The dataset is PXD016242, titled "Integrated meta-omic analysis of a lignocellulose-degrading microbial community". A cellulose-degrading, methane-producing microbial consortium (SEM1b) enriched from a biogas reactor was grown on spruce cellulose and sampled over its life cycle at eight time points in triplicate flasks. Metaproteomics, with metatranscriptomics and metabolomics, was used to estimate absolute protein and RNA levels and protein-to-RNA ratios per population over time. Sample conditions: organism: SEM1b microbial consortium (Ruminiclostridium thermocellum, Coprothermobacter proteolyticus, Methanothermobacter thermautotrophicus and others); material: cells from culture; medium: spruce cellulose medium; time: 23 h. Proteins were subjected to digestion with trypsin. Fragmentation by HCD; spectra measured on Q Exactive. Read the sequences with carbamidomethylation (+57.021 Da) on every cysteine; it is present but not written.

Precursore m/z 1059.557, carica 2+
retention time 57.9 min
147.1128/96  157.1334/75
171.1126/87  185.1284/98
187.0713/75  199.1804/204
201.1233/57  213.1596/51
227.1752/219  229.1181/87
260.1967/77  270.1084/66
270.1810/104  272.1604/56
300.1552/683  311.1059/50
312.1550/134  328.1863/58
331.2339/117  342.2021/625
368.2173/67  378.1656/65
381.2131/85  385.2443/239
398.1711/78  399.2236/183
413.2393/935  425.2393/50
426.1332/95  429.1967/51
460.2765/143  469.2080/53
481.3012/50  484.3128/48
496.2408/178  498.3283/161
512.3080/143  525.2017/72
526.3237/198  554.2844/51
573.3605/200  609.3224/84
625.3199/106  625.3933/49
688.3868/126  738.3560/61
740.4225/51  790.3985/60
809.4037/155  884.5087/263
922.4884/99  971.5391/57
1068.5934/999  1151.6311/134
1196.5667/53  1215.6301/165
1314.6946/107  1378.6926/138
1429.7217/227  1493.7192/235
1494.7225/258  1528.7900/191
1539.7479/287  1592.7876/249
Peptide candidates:
1. LLDAIVDYM[Oxidation]PSPVDIEAIK (confidence 99%)
Modified residues: oxidation on M9
Elemental formula: C96H156N20O31S
Calculated mass: 2117.0966 Da
Cleavages seen: 16 of 18
Order not fixed by the main ion series: P12-V13
Peak annotations:
  1068.5934 y10
  413.2393 b4
  300.1552 internal-LDA
  342.2021 b3
  884.5087 y8
  1494.7225 y13 M+1
  1592.7876 y14
  385.2443 a4
  1493.7192 y13
  1429.7217 y13-CH4SO
  227.1752 b2
  199.1804 a2
  573.3605 y5
  526.3237 b5
  1528.7900 y14-CH4SO
  399.2236 internal-DAIV
  496.2408 internal-PSPVD
  1215.6301 y11
  498.3283 a5
  460.2765 y4
  1378.6926 y12
  312.1550 internal-PVD
  1151.6311 y11-CH4SO
  688.3868 y6
  331.2339 y3
  1314.6946 y12-CH4SO
  625.3199 internal-PVDIEA
  185.1284 internal-AI
  147.1128 y1
  426.1332 internal-DYM[Oxidation]
  229.1181 internal-LD
  381.2131 internal-PSPV
  609.3224 internal-PSPVDI
  260.1967 y2
  187.0713 internal-DA
  157.1334 internal-AI-CO
  525.2017 internal-VDYM[Oxidation]
  378.1656 internal-VDY
  738.3560 y13-H2O++
  328.1863 internal-IVD
  201.1233 internal-LD-CO
  971.5391 y9
  213.1596 internal-IV
  554.2844 internal-PVDIE
  740.4225 b7
  429.1967 internal-DIEA
  311.1059 internal-YM[Oxidation]
  425.2393 internal-PVDI
  625.3933 b6